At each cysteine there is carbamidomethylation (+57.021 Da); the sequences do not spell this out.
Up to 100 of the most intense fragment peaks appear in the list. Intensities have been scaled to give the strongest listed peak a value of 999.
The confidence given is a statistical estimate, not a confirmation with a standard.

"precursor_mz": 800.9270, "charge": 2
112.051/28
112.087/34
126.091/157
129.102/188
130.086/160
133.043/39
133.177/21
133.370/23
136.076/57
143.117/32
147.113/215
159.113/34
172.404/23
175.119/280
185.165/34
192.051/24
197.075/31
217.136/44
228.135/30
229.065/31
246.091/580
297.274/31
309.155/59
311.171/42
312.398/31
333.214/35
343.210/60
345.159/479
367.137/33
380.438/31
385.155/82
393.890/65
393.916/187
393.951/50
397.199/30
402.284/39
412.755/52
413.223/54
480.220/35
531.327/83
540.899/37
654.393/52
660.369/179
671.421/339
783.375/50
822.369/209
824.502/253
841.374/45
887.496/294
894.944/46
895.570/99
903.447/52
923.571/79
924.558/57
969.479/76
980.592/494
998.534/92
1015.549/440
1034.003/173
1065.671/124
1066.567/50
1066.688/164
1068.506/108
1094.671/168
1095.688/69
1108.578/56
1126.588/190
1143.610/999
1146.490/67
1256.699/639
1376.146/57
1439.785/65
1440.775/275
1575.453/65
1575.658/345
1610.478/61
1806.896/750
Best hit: MNVIQQNIEEVKR
ID confidence: confident
Modifications: none
Elemental formula: C67H117N21O22S
Calculated monoisotopic mass: 1599.8403 Da
Cleavages seen: 9 of 12
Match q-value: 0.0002
Protein match: Pyridoxal phosphate homeostasis protein (FUT82_16385, A0A0B7GYT0)
Neutral mass: 1599.839 Da
Annotation:
112.087: imm. R-NH3
175.119: y1
229.065: b2-NH3
246.091: b2
345.159: b3
402.284: y3
531.327: y4
660.369: y5
887.496: y7
998.534: y8-NH3
1015.549: y8
1126.588: y9-NH3
1143.610: y9
1256.699: y10

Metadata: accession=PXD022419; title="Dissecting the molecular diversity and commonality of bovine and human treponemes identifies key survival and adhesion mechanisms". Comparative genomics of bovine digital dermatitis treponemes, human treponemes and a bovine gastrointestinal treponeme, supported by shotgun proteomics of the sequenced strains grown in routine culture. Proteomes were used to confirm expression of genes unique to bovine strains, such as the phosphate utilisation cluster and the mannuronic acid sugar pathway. The sample: organism: Treponema phagedenis; material: cell pellet. Digested with trypsin. The mass spectrometer used for acquisition was Q Exactive.